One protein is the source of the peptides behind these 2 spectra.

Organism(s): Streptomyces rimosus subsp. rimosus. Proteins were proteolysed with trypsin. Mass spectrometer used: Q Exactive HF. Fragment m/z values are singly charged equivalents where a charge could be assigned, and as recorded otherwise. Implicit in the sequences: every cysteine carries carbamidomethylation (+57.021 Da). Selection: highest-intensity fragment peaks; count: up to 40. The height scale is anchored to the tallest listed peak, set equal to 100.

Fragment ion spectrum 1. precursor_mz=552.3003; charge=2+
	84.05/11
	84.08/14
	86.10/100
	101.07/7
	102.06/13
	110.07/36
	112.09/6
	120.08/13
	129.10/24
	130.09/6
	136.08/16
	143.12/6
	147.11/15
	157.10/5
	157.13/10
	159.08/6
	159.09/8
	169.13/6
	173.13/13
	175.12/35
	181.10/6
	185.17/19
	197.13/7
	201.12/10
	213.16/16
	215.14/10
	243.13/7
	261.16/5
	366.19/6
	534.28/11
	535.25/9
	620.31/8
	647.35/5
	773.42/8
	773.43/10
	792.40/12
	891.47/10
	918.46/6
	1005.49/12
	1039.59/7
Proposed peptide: M[Oxidation]PVILCINK
Match confidence: 0.99
Could also be: none close
Annotated peaks:
immonium K-NH3 84.08
immonium L/I 86.10
y1-H2O 129.10
y1-NH3 130.09
y1 147.11
b2-CH4SO 181.10
y2 261.16
y4 534.28
y5 647.35

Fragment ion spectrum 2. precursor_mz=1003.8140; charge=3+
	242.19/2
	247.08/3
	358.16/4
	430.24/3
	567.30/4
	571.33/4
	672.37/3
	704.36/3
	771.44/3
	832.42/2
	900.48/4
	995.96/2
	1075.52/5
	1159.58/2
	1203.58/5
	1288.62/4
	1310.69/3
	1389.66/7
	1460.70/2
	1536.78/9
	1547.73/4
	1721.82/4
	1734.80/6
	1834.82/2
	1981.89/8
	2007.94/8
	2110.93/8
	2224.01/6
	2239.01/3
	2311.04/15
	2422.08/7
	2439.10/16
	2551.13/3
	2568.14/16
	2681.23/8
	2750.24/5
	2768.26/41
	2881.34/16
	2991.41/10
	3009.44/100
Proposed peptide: KLSLEQSLEFCRDDECVEVTPEAVR
Match confidence: 0.99
Could also be: none close
Annotated peaks:
b2 242.19
y5 571.33
y6 672.37
y7 771.44
y8 900.48
y10 1159.58
y11 1288.62
b14 1721.82
y15 1834.82
y16 1981.89
y17 2110.93
y18 2224.01
b18 2239.01
y19 2311.04
b20-NH3 2422.08
y21-NH3 2551.13
y21 2568.14
y22 2681.23
y23-H2O 2750.24
y23 2768.26
y24 2881.34
p 3009.44

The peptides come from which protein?
Large ribosomal subunit assembly factor BipA (typA, A0ABY3Z130).

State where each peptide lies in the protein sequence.
MPVILCINK (131-139), KLSLEQSLEFCRDDECVEVTPEAVR (590-614).

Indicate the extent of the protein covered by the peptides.
That is 34 of 634 residues, so 5%.